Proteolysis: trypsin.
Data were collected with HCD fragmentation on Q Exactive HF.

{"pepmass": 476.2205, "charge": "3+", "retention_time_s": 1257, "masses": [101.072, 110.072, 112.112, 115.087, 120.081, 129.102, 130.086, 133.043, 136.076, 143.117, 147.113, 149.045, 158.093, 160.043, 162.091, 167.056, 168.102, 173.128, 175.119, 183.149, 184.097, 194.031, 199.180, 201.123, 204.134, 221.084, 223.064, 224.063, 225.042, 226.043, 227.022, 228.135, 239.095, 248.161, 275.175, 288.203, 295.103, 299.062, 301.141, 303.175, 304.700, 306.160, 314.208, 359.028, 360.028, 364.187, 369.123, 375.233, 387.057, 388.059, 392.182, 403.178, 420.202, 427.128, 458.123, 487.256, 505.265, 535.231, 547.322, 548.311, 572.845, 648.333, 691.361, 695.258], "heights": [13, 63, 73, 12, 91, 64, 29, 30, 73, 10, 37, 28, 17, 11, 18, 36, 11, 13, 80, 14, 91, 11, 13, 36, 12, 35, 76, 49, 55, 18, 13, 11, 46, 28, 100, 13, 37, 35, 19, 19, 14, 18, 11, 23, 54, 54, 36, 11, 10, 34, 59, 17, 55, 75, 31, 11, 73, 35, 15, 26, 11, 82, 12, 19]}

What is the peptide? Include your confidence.
K(succ)YLLNC(cam)DNMR
Conf.: 99%
Next best: n/a

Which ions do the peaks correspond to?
[(133.043, "immonium C(cam)"), (136.076, "immonium Y"), (158.093, "y1-NH3"), (175.119, "y1"), (201.123, "a1"), (306.160, "y2"), (364.187, "a2"), (392.182, "b2"), (403.178, "y3-NH3"), (420.202, "y3"), (487.256, "b3-H2O"), (505.265, "b3"), (535.231, "y4"), (695.258, "y5")]

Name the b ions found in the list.
b2 and b3.

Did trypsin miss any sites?
Zero.

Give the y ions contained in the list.
y1, y2, y3, y4 and y5.

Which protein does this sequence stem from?
Presequence protease, mitochondrial (Pitrm1, Q8K411), residues 770 to 779.